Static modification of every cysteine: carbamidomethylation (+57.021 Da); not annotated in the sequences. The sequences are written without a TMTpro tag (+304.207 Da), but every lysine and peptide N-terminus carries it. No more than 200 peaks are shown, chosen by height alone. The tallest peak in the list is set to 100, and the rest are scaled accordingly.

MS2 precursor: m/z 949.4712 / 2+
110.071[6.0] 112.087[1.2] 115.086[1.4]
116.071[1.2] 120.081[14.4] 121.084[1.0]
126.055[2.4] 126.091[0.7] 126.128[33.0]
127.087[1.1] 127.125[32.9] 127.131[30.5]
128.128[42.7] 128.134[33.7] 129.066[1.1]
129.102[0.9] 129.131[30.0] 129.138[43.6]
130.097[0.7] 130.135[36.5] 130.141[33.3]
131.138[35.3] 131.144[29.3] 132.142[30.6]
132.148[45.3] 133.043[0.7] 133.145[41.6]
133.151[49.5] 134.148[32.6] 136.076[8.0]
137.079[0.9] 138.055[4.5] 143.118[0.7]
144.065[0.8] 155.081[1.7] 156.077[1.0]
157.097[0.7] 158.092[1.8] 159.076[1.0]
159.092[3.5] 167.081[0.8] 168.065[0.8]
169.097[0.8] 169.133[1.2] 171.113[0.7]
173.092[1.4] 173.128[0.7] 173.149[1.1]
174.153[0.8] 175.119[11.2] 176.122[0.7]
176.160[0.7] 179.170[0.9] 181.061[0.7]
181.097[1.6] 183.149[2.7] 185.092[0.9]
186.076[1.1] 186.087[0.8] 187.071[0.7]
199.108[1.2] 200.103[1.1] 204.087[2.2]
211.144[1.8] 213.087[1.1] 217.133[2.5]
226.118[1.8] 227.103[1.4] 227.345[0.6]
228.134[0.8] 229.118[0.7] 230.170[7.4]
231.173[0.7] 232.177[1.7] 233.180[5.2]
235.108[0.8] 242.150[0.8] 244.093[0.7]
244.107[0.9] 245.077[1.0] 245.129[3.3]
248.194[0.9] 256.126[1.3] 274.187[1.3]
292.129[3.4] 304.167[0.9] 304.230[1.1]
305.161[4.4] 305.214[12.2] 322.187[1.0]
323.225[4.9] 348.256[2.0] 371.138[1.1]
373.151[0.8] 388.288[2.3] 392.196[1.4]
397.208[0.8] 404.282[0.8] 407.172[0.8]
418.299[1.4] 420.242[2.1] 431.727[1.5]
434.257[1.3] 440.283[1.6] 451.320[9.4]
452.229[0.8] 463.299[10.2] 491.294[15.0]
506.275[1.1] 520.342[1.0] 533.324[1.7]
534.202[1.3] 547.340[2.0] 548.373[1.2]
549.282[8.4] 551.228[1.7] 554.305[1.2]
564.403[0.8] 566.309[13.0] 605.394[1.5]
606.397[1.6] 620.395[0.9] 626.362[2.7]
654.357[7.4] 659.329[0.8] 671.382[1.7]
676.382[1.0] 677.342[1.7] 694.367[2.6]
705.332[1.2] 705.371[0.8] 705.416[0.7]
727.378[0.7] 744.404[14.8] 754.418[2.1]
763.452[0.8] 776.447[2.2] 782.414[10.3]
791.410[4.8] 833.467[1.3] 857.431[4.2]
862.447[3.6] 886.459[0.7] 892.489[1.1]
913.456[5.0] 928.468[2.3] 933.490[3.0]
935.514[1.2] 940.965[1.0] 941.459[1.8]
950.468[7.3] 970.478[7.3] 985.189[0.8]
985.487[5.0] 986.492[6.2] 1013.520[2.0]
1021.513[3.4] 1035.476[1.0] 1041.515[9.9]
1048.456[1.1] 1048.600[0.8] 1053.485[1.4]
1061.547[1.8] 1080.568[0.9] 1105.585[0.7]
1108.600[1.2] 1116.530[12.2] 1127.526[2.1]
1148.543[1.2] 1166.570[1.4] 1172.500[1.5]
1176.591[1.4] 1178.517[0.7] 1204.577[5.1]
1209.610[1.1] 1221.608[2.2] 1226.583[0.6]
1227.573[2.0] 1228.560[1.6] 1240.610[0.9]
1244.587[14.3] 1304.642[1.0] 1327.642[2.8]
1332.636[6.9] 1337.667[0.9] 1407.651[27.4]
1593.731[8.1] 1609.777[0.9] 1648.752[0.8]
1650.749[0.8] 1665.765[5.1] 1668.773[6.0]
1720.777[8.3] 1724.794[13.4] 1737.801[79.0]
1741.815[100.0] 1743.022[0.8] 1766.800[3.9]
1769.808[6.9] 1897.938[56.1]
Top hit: WYQMGAYQPFFR, almost certain
PTMs: only the fixed ones
Mass error: -1.5 ppm
Matched intensity: 66%
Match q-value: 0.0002
What each peak is: 112.087: imm. R-NH3 | 120.081: imm. F | 121.084: imm. F isotope | 126.128: reporter ion | 127.125: reporter ion | 127.131: reporter ion | 128.128: reporter ion | 128.134: reporter ion | 129.131: reporter ion | 129.138: reporter ion | 130.135: reporter ion | 130.141: reporter ion | 131.138: reporter ion | 131.144: reporter ion | 132.142: reporter ion | 132.148: reporter ion | 133.145: reporter ion | 133.151: reporter ion | 134.148: reporter ion | 136.076: imm. Y | 137.079: imm. Y isotope | 158.092: y1-NH3+ | 159.092: imm. W | 175.119: y1+ | 176.122: y1+ isotope | 292.129: int GAY | 305.161: y2-NH3+ | 305.214: tag ion | 322.187: y2+ | 392.196: int PFF | 452.229: y3-NH3+ | 463.299: a1+ | 491.294: b1+ | 549.282: y4-NH3+ | 566.309: y4+ | 626.362: a2+ | 654.357: b2+ | 677.342: y5-NH3+ | 694.367: y5+ | 754.418: a3+ | 782.414: b3+ | 857.431: y6+ | 913.456: b4+ | 928.468: y7+ | 940.965: prec-NH3++ | 941.459: prec-NH3++ isotope | 970.478: b5+ | 985.487: y8+ | 986.492: y8+ isotope | 1013.520: a6+ | 1041.515: b6+ | 1116.530: y9+ | 1176.591: a7+ | 1204.577: b7+ | 1244.587: y10+ | 1304.642: a8+ | 1332.636: b8+ | 1407.651: y11+ | 1897.938: prec+

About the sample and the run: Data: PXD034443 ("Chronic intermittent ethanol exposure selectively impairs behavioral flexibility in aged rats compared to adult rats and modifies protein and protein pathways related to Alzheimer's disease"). Sample from Rattus norvegicus. Conditions of this sample: material: hippocampus; time: young adult (8 weeks old at start); tmt mix: ethanol gavage and water gavage rats; fraction: 21. Digestion: trypsin. For these measurements the instrument was Q Exactive HF.